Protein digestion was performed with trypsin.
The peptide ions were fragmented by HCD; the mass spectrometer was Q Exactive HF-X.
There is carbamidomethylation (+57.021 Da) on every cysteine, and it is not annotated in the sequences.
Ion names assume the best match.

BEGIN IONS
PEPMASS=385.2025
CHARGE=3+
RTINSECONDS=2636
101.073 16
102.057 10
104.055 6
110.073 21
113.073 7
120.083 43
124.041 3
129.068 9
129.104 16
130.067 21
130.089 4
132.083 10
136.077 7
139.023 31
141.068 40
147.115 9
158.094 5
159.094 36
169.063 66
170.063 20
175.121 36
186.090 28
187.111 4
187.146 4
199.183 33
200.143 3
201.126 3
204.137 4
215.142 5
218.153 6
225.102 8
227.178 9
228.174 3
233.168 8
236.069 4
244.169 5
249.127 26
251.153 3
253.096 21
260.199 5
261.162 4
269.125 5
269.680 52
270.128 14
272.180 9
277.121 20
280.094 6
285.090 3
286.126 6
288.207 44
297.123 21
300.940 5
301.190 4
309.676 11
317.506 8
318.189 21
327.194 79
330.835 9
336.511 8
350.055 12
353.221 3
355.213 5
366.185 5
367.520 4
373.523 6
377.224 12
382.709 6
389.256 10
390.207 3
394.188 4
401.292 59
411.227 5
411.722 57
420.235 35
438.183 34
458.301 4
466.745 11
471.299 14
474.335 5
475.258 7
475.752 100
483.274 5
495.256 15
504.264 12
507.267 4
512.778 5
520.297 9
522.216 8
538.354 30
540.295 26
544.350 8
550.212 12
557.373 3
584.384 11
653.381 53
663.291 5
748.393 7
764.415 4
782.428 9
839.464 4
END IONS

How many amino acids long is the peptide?
The peptide is 9 residues long.

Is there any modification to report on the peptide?
No modifications to list.

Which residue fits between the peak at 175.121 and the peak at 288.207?
Taking the difference yields 113.086, in agreement with leucine or isoleucine (L/I), residue mass 113.084.

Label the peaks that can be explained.
y7-NH3++ 475.752 | y5++ 327.194 | b2-H2O 169.063 | y3 401.292 | y6-NH3++ 411.722 | y5 653.381 | y4++ 269.680 | y2 288.207 | y1 175.121 | imm W 159.094 | y6++ 420.235 | y4 538.354 | int. GQ 186.090 | imm H 110.073 | int. DH 253.096 | y5-H2O++ 318.189 | b3-H2O 297.123 | imm Q 101.073 | y8-NH3++ 504.264 | a1 102.057 | int. DH-CO 225.102 | y7-H2O++ 475.258 | int. DHL 366.185 | y8++ 512.778 | y1-NH3 158.094 | y6-H2O++ 411.227 | y6 839.464 | int. HL 251.153

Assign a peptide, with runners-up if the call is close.
1. EGQWDHLLR, 99%
Another precursor seems to contribute: IIFELGGAHAK (3+, m/z 385.89): y1 147.115 | y2 218.153 | b2 227.178 | y3 355.213 | y5 483.274 | y6 540.295 | y8 782.428